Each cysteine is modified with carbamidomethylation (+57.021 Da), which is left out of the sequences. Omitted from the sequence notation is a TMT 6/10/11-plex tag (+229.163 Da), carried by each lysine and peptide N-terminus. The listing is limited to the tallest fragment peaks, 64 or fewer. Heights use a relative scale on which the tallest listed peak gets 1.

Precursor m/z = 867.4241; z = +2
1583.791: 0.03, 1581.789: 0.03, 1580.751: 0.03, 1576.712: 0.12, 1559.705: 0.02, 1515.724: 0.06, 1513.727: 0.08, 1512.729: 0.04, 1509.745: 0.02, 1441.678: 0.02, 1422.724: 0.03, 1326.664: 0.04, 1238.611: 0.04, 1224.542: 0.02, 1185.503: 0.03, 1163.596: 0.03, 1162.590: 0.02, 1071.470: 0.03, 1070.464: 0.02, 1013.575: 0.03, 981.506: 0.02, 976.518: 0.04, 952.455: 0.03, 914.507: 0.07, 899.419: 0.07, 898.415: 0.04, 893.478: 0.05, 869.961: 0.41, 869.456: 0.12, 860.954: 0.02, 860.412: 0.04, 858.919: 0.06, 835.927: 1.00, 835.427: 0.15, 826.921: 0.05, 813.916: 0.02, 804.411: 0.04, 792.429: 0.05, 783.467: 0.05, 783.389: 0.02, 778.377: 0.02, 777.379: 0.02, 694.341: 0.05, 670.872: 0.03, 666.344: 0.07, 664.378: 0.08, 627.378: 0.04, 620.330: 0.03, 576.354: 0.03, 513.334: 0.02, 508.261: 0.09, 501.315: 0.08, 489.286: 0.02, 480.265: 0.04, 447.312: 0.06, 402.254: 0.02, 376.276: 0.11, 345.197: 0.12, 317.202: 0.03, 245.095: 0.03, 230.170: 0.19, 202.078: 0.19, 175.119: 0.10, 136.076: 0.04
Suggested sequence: DYWM[Oxidation]TSEEAK (99%)
Error: -2.7 ppm; Measured neutral mass: 1732.834 Da; Order taken from the database: S6-E7
Annotation: 376.28 = y1, 447.31 = y2, 576.35 = y3, 792.43 = y5, 893.48 = y6, 345.20 = b1, 508.26 = b2, 694.34 = b3, 976.52 = y7-CH4SO, 1162.59 = y8-CH4SO, 777.38 = b4-CH4SO, 317.20 = a1, 480.27 = a2, 666.34 = a3, 835.43 = p-CH4SO²⁺, 858.92 = p-NH3²⁺, 136.08 = immonium Y, 230.17 = intact tag, 1163.60 = y8-CH4SO iso1

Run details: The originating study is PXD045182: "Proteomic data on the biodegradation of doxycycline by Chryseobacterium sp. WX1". The specimen is from Chryseobacterium sp. P567. Sample conditions: strain: WX1; material: cells; time: 24 h; medium: doxycycline degradation medium. Protease for the digest: trypsin. Instrument: Orbitrap Exploris 480 (fragmentation by HCD).